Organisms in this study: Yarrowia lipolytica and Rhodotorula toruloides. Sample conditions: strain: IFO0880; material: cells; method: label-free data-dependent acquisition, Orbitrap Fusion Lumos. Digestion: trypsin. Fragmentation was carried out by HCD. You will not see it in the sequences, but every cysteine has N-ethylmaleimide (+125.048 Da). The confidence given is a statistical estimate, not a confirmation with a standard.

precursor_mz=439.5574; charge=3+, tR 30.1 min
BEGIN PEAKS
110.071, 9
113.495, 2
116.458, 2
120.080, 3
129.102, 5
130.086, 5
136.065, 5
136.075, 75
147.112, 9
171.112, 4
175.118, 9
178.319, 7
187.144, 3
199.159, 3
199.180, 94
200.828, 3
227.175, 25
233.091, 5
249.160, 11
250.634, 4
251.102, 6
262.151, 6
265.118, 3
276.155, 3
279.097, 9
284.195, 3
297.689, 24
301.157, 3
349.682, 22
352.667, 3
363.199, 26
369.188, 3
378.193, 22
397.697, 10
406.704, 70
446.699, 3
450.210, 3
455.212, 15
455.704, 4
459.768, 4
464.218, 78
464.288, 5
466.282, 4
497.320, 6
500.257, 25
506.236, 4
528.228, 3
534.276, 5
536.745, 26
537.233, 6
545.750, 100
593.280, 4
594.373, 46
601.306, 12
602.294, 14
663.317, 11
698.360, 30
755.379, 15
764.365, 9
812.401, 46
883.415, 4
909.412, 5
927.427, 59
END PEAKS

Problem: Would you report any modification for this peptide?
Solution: No modifications to list.

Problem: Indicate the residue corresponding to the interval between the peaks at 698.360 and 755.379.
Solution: gap=57.019; residue=glycine (G); residue mass=57.021

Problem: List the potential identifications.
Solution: LLYDGGPTHTSR
Confidence: firm
Lower-ranked matches: -

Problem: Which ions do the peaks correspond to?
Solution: {"Imm-H": 110.07, "Imm-Y": 136.08, "y(1)": 175.12, "a(2)": 199.18, "b(2)": 227.18, "y(4)(2+)": 250.63, "internal-YD-CO": 251.10, "y(2)": 262.15, "internal-YD": 279.10, "y(5)(2+)": 301.16, "y(6)(2+)": 349.68, "y(3)": 363.20, "y(7)-H2O(2+)": 369.19, "y(7)(2+)": 378.19, "y(8)-H2O(2+)": 397.70, "y(8)(2+)": 406.70, "y(9)-H2O(2+)": 455.21, "y(9)-NH3(2+)": 455.70, "y(9)(2+)": 464.22, "y(4)": 500.26, "y(10)-H2O(2+)": 536.75, "y(10)-NH3(2+)": 537.23, "y(10)(2+)": 545.75, "y(5)": 601.31, "y(11)(2+)": 602.29, "y(6)": 698.36, "y(7)": 755.38, "y(8)": 812.40, "y(9)-H2O": 909.41, "y(9)": 927.43}

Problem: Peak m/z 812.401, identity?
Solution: For m/z 812.401, the assignment is y(8): the last 8 residues (GGPTHTSR), charge 1+.

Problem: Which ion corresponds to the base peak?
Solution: The peak at m/z 545.750 belongs to y(10)(2+), i.e. the last 10 residues (YDGGPTHTSR), charge 2+.